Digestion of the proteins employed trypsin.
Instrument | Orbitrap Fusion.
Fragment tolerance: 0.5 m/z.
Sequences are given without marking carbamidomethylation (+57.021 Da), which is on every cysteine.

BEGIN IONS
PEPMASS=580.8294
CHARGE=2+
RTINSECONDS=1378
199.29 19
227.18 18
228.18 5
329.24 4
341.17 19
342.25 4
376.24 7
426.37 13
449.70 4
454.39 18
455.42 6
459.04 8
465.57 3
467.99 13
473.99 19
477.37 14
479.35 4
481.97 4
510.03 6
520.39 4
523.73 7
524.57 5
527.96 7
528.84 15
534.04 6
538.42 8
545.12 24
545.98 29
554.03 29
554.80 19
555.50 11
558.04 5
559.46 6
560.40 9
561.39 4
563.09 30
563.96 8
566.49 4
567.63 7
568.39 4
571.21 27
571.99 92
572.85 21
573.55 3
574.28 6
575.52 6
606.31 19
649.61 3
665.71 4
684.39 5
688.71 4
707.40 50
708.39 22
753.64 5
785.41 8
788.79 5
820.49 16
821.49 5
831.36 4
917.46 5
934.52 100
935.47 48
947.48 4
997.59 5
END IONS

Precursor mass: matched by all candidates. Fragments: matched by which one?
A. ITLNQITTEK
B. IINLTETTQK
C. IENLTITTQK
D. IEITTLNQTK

Choice B (IINLTETTQK).

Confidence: near certain
Fragment matches: 376.24 (y3), 477.37 (y4), 606.31 (y5), 707.40 (y6), 820.49 (y7), 934.52 (y8), 467.99 (y8++), 227.18 (b2), 341.17 (b3), 454.39 (b4), 555.50 (b5), 684.39 (b6), 785.41 (b7), 917.46 (y8-NH3), 538.42 (b5-NH3), 997.59 (b9-NH3), 199.29 (a2), 426.37 (a4), 571.99 (parent-H2O++), 455.42 (b4 isotope), 708.39 (y6 isotope), 821.49 (y7 isotope), 935.47 (y8 isotope)